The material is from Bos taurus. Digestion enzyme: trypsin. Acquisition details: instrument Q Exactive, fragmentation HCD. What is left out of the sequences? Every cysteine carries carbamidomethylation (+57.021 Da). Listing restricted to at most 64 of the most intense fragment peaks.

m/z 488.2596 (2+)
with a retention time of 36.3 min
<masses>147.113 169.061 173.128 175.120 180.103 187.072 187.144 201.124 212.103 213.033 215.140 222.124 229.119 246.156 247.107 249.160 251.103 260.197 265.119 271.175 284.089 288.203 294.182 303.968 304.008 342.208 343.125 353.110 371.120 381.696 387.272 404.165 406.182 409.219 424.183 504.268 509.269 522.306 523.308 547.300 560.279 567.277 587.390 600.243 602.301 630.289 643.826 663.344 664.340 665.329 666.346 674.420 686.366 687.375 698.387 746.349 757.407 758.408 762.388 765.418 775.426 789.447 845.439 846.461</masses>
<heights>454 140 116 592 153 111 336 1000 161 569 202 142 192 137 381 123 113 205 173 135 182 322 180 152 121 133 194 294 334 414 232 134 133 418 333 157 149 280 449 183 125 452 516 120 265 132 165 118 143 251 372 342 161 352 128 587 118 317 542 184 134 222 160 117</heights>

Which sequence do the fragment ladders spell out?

The precursor's neutral mass is 974.505 Da, given m/z 488.2596 and charge 2+.

y series, read from the C-terminus, beginning at water plus a proton (19.018):
y1 175.120: +156.102 = R
y2 288.203: +113.083 = L/I
y3 387.272: +99.069 = V
y5 587.390: +200.118 = tentatively L/I + S, or T + V, order unknown
y6 674.420: +87.030 = S
y7 789.447: +115.027 = D
y8 846.461: +57.014 = G
Subtract the last y ion from the whole peptide (MH+): 129.05 = E

What the steps support is EGDS[200.118]VLR; they leave the rest open. Read L as L or I.

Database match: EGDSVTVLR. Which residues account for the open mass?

200.118 = VT (calculated 200.116)
Whole peptide: calculated 974.503 Da, measured 974.505.

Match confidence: almost certain
Peak labels: 169.06 (b2-H2O), 175.12 (y1), 187.07 (b2), 271.18 (y2-NH3), 284.09 (b3-H2O), 288.20 (y2), 371.12 (b4-H2O), 387.27 (y3), 587.39 (y5), 674.42 (y6), 789.45 (y7), 846.46 (y8)